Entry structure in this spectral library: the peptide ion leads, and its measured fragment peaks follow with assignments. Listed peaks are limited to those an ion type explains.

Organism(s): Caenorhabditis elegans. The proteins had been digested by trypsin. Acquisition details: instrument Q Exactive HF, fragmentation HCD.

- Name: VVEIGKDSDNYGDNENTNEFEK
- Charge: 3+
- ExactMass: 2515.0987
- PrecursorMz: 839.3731
M/Z	Abundance	assignment
186.124	0.172	int. GK
199.145	1.000	b(2)
229.117	0.109	int. VE
244.093	0.138	int. NE
258.144	0.144	y(2)-H2O
276.156	0.125	y(2)
328.187	0.648	b(3)
423.223	0.416	y(3)
552.269	0.154	y(4)
666.310	0.185	y(5)
881.401	0.431	y(7)
1057.519	0.160	b(10)
1296.536	0.462	y(11)
END
Match confidence: 99%

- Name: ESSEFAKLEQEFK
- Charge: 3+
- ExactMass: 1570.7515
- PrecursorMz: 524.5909
M/Z	Abundance	assignment
120.081	0.977	F immonium
129.102	1.000	y(1)-H2O
130.086	0.079	y(1)-NH3
147.076	0.068	int. SS-CO
147.112	0.197	y(1)
175.070	0.037	int. SS
189.087	0.316	a(2)
199.071	0.338	b(2)-H2O
200.139	0.206	int. AK
217.081	0.298	b(2)
286.103	0.048	b(3)-H2O
294.181	0.326	y(2)
405.214	0.059	y(3)-H2O
415.145	0.061	b(4)-H2O
461.254	0.142	y(7)^2
496.775	0.068	y(8)^2
551.282	0.072	y(4)
570.310	0.286	y(9)^2
625.829	0.053	y(10)-H2O^2
680.325	0.188	y(5)
793.406	0.339	y(6)
921.501	0.070	y(7)
992.544	0.077	y(8)
END
Match confidence: 99%

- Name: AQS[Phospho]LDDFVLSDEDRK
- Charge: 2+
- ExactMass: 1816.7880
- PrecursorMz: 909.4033
M/Z	Abundance	assignment
129.102	0.108	y(1)-H2O
183.077	0.212	b(2)-NH3
200.103	0.528	b(2)
269.125	0.692	b(3)-H3PO4
303.214	0.384	y(2)
367.101	0.107	b(3)
382.210	0.147	b(4)-H3PO4
497.240	0.126	b(5)-H3PO4
547.283	0.387	y(4)
749.342	0.755	y(6)
759.330	0.216	b(7)-H3PO4
760.864	0.216	y(13)-H3PO4^2
844.415	0.133	y(7)-H2O
858.394	0.164	b(8)-H3PO4
860.413	0.777	precursor-H3PO4^2
860.915	0.895	precursor-H3PO4^2 isotope
862.428	1.000	y(7)
961.494	0.532	y(8)
1223.593	0.444	y(10)
1338.619	0.379	y(11)
1451.693	0.227	y(12)
END
Match confidence: 99%

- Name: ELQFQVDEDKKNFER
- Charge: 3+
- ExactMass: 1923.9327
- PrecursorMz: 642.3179
M/Z	Abundance	assignment
175.119	0.310	y(1)
215.139	1.000	a(2)
225.124	0.377	b(2)-H2O
242.150	0.356	int. LQ
243.135	0.120	b(2)
276.134	0.477	int. QF
353.182	0.742	b(3)-H2O
404.192	0.108	int. QFQ
411.238	0.187	y(6)^2
533.270	0.127	y(8)^2
565.275	0.429	y(4)
590.784	0.441	y(9)^2
640.317	0.533	y(10)^2
693.369	0.191	y(5)
695.836	0.522	y(11)-NH3^2
704.350	0.182	y(11)^2
777.881	0.885	y(12)^2
833.403	0.589	y(13)-NH3^2
936.491	0.131	y(7)
1065.527	0.133	y(8)
1279.629	0.156	y(10)
END
Match confidence: 99%